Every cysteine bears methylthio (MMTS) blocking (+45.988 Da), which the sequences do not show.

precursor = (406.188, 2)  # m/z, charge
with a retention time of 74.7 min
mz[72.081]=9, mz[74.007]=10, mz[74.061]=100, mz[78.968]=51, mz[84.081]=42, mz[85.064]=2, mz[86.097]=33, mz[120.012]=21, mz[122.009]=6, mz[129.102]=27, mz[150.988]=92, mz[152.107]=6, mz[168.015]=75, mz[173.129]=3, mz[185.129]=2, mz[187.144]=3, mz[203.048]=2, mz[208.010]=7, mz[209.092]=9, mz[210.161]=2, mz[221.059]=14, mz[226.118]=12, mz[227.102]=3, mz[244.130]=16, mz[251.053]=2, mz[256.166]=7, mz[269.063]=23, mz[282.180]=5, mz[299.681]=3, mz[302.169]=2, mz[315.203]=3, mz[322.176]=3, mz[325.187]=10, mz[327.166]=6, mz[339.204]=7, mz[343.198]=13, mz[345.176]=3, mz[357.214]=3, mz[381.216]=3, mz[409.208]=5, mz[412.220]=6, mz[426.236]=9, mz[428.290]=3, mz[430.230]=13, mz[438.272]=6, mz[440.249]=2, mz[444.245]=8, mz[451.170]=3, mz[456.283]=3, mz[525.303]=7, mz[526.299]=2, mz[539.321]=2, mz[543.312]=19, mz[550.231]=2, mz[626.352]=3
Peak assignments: {"168.015": "y1", "269.063": "y2", "244.130": "b2", "343.198": "b3", "430.230": "b4", "543.312": "b5", "251.053": "y2-H2O", "451.170": "y4-H2O", "550.231": "y5-H2O", "226.118": "b2-H2O", "227.102": "b2-NH3", "325.187": "b3-H2O", "412.220": "b4-H2O", "525.303": "b5-H2O", "626.352": "b6-H2O", "315.203": "a3", "302.169": "internal SLT", "428.290": "internal KVSL", "72.081": "imm(V)", "74.061": "imm(T)", "84.081": "imm(K-NH3)", "86.097": "imm(L/I)"}
Peptide call: DKVSLTC
Confidence in the match: 0.99
Alternatives: n/a
Formula: C32H58N8O12S2 | Monoisotopic mass: 810.3616 Da | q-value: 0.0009 | Observed mass: 810.361 Da | Termini: one end was not made by the enzyme

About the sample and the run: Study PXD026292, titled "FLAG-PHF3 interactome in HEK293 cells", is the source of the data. The sample comes from Homo sapiens. The study identifies PHF3 as a reader of the phosphorylated RNA polymerase II C-terminal domain and a regulator of transcription and mRNA stability. This dataset maps the PHF3 interactome: FLAG-tagged PHF3 was transiently expressed in HEK293T cells and immunoprecipitated with anti-FLAG beads, with empty-vector immunoprecipitations as controls, across several independent experiments. Experimental condition: strain: HEK293T; material: cells (anti-FLAG immunoprecipitate); time: 48 h after transfection; extract: glycine eluate, trypsin digest. The protein sample was treated with trypsin for digestion. Recorded with HCD fragmentation (instrument: Q Exactive).